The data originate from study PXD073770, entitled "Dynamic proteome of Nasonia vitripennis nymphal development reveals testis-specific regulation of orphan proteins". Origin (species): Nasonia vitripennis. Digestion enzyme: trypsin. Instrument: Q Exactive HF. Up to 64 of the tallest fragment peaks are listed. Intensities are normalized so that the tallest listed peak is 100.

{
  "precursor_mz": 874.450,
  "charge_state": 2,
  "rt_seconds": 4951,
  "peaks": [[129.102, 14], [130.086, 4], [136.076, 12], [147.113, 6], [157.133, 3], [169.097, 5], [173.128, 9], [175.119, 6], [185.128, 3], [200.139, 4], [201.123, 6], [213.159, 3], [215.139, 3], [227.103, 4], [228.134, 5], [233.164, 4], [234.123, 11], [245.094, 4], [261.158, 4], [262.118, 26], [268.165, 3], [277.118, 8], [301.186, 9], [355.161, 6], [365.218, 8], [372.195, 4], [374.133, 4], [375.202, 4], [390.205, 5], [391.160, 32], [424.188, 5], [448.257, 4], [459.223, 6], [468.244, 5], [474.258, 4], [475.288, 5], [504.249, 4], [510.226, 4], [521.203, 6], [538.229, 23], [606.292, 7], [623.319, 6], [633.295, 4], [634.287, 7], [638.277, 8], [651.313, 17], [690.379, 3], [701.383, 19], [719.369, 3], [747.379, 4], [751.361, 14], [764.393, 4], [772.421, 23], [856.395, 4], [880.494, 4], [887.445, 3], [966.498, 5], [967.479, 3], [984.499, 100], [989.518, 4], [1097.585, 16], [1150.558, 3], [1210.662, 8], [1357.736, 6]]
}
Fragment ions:
| m/z | ion |
|---|---|
| 147.113 | y1 +K |
| 475.288 | y4 +QIS |
| 701.383 | y6 +PE |
| 772.421 | y7 +A |
| 887.445 | y8 +D |
| 984.499 | y9 +P |
| 1097.585 | y10 +I |
| 1210.662 | y11 +L |
| 1357.736 | y12 +F |
| 262.118 | b2 +NF |
| 391.160 | b3 +E |
| 538.229 | b4 +F |
| 651.313 | b5 +L |
| 764.393 | b6 +I |
| 129.102 | y1-18 |
| 130.086 | y1-17 |
| 967.479 | y9-17 |
| 245.094 | b2-17 |
| 374.133 | b3-17 |
| 521.203 | b4-17 |
| 634.287 | b5-17 |
| 234.123 | a2 |
| 623.319 | a5 |
| 169.097 | int. AP |
| 173.128 | int. IS-28 |
| 201.123 | int. IS |
| 227.103 | int. PE |
| 233.164 | int. FL-28 |
| 261.158 | int. FL |
| 277.118 | int. FE |
| 355.161 | int. PEQ |
| 424.188 | int. FEF |
| 468.244 | int. PEQI |
| 638.277 | int. PDAPEQ |
Top candidate: NFEFLIPDAPEQISK
Posterior probability: 99%
Alternatives: none in contention
Elemental formula: C81H122N18O25
Bond coverage: 10 of 14
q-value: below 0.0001
Protein's organism: Nasonia vitripennis
Measured neutral mass: 1746.885 Da
Stretches of unproven order: N1-F2, P10-E11, Q12-S14